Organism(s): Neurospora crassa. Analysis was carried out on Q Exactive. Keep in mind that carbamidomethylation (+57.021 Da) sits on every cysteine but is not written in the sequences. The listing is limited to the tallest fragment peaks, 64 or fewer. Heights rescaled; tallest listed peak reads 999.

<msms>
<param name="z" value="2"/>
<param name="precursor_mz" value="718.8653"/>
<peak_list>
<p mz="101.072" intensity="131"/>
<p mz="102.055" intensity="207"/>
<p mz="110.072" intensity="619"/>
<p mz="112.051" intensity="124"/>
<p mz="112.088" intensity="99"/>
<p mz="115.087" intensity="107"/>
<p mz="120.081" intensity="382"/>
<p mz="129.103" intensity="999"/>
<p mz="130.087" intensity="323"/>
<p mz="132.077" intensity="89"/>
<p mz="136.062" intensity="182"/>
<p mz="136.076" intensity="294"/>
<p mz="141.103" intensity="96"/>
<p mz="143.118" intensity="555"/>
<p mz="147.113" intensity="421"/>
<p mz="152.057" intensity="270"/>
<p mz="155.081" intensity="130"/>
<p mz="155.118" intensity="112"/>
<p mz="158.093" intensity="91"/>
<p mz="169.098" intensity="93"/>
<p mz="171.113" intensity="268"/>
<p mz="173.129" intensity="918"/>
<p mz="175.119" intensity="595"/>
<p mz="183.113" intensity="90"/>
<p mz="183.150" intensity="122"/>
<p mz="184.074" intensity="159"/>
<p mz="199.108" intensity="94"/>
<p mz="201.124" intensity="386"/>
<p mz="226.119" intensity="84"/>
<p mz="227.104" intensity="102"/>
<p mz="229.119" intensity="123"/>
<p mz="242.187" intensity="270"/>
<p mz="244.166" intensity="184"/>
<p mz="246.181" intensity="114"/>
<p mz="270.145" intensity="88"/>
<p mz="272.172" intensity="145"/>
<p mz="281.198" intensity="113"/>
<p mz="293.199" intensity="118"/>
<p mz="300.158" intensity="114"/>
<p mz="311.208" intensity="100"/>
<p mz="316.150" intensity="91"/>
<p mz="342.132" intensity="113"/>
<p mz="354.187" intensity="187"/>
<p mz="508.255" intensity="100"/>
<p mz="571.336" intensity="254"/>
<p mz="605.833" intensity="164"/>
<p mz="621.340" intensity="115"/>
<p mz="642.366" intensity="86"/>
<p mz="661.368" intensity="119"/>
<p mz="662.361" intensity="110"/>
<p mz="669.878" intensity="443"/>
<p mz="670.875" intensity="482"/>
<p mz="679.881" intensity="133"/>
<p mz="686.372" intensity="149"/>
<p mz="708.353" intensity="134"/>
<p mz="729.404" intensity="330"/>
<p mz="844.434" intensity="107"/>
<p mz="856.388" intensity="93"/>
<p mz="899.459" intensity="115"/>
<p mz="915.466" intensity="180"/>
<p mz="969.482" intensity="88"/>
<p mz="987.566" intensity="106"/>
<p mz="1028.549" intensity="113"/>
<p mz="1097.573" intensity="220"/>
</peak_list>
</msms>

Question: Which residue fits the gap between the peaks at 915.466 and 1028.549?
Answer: A difference of 113.083 is observed; it matches leucine or isoleucine (L/I), residue mass 113.084.

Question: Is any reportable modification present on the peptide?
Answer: Yes, the following: phosphorylation on S3.

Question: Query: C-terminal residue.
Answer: K = lysine.

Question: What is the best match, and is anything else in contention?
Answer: KLS(ph)IADSAPGNRK
Posterior probability: 0.99
Close rivals: none found

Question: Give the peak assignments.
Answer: 147.113 [y1+] | 571.336 [y5+] | 642.366 [y6+] | 729.404 [y7+] | 844.434 [y8+] | 915.466 [y9+] | 1028.549 [y10+] | 242.187 [b2+] | 129.103 [y1-H2O+] | 130.087 [y1-NH3+] | 1097.573 [y11-H3PO4+] | 605.833 [y12-H3PO4++] | 311.208 [b3-H3PO4+] | 669.878 [parent-H3PO4++] | 226.119 [int(APG)] | 300.158 [int(IAD)] | 112.088 [R-NH3 immonium]

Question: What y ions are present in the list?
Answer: y1, y5, y6, y7, y8, y9 and y10.